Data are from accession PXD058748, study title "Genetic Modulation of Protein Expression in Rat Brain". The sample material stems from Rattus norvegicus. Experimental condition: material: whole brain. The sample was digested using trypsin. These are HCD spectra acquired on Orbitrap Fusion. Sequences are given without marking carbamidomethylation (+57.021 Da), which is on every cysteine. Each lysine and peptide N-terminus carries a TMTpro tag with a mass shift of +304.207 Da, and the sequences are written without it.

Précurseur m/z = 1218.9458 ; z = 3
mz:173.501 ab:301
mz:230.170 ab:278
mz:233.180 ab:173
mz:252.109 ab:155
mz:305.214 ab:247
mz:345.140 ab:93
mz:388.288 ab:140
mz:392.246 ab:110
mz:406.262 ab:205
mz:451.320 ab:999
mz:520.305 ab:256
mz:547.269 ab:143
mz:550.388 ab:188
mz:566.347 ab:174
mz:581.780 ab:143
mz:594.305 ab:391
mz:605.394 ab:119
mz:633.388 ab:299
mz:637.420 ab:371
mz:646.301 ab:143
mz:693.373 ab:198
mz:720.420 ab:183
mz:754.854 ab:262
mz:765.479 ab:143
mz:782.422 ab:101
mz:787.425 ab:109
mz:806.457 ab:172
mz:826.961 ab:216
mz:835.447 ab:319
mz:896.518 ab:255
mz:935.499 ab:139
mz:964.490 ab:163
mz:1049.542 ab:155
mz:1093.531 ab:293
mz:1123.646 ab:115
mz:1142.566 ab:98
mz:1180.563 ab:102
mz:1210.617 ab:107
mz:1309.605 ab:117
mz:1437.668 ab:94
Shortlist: {"TNISDEESEQATEMLVHNAQNLMQSVK": 0.99}
Mods: only the fixed ones
Chemical formula: C140[13C]14H254N38[15N]4O55S2
Calculated mass: 3653.8162 Da
Mass error: -0.2 ppm
Explained intensity: 58%
Source protein: Vinculin (Vcl, P85972)
Location: 1009-1035
Observed mass: 3653.816 Da
Fragment matches:
mz:173.501 ab:301 "unassigned"
mz:230.170 ab:278 "unassigned"
mz:233.180 ab:173 "unassigned"
mz:252.109 ab:155 "internal-HN"
mz:305.214 ab:247 "intact tag"
mz:345.140 ab:93 "internal-SEQ"
mz:388.288 ab:140 "unassigned"
mz:392.246 ab:110 "unassigned"
mz:406.262 ab:205 "b1"
mz:451.320 ab:999 "y1"
mz:520.305 ab:256 "b2"
mz:547.269 ab:143 "unassigned"
mz:550.388 ab:188 "y2"
mz:566.347 ab:174 "unassigned"
mz:581.780 ab:143 "unassigned"
mz:594.305 ab:391 "unassigned"
mz:605.394 ab:119 "a3"
mz:633.388 ab:299 "b3"
mz:637.420 ab:371 "y3"
mz:646.301 ab:143 "unassigned"
mz:693.373 ab:198 "unassigned"
mz:720.420 ab:183 "b4"
mz:754.854 ab:262 "unassigned"
mz:765.479 ab:143 "y4"
mz:782.422 ab:101 "unassigned"
mz:787.425 ab:109 "y11 2+"
mz:806.457 ab:172 "unassigned"
mz:826.961 ab:216 "unassigned"
mz:835.447 ab:319 "b5"
mz:896.518 ab:255 "y5"
mz:935.499 ab:139 "unassigned"
mz:964.490 ab:163 "b6"
mz:1049.542 ab:155 "unassigned"
mz:1093.531 ab:293 "b7"
mz:1123.646 ab:115 "y7"
mz:1142.566 ab:98 "unassigned"
mz:1180.563 ab:102 "b8"
mz:1210.617 ab:107 "unassigned"
mz:1309.605 ab:117 "b9"
mz:1437.668 ab:94 "b10"